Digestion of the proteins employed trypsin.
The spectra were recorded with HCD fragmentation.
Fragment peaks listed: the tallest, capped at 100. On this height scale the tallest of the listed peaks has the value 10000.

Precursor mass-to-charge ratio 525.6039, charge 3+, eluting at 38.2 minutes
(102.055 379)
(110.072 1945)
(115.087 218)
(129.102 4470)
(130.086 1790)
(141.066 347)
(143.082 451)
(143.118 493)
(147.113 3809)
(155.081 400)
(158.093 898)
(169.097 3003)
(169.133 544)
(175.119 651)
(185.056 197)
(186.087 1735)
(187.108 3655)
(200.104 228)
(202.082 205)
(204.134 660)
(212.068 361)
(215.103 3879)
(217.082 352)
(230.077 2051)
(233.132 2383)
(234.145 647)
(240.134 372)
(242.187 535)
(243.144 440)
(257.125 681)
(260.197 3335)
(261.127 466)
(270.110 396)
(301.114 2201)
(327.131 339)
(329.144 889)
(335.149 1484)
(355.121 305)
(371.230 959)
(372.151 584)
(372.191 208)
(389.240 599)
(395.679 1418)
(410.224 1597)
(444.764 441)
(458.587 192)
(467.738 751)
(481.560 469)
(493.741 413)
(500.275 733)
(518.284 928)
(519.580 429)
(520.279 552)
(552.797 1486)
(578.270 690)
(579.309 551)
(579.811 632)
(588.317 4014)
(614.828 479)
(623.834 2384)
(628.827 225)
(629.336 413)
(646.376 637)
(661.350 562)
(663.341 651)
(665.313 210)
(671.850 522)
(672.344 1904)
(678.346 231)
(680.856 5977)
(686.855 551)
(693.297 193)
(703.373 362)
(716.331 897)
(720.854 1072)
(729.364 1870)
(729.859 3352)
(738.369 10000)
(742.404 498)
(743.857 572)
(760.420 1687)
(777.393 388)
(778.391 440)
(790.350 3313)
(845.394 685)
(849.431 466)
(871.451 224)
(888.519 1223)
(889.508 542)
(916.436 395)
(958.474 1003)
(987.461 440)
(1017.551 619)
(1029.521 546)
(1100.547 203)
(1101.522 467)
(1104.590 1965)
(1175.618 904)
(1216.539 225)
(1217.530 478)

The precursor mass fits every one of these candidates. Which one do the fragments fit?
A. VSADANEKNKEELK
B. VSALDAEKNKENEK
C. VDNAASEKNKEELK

The answer is VDNAASEKNKEELK, option C. For the b and y ions, the match counts are 11 for A, 4 for B and 18 for C.

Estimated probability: 99%
Marked peaks: 102.055 is immonium E; 115.087 is int(AA-CO); 129.102 is y1-H2O; 130.086 is y1-NH3; 143.082 is int(AA); 147.113 is y1; 158.093 is int(NA-CO); 186.087 is int(NA); 187.108 is a2; 202.082 is int(DN-CO); 215.103 is b2; 217.082 is int(SE); 230.077 is int(DN); 242.187 is y2-H2O; 243.144 is int(KN); 257.125 is int(NAA); 260.197 is y2; 301.114 is int(DNA); 329.144 is b3; 371.230 is y3-H2O; 372.151 is int(DNAA); 389.240 is y3; 444.764 is y7++; 500.275 is y4-H2O; 518.284 is y4; 552.797 is y9++; 579.309 is y10-H2O++; 579.811 is y10-H2O++ isotope; 588.317 is y10++; 614.828 is y11-H2O++; 623.834 is y11++; 646.376 is y5; 671.850 is y12-H2O++; 672.344 is y12-NH3++; 680.856 is y12++; 729.364 is y13-H2O++; 729.859 is y13-NH3++; 738.369 is y13++; 742.404 is y6-H2O; 760.420 is y6; 888.519 is y7; 1017.551 is y8; 1104.590 is y9; 1175.618 is y10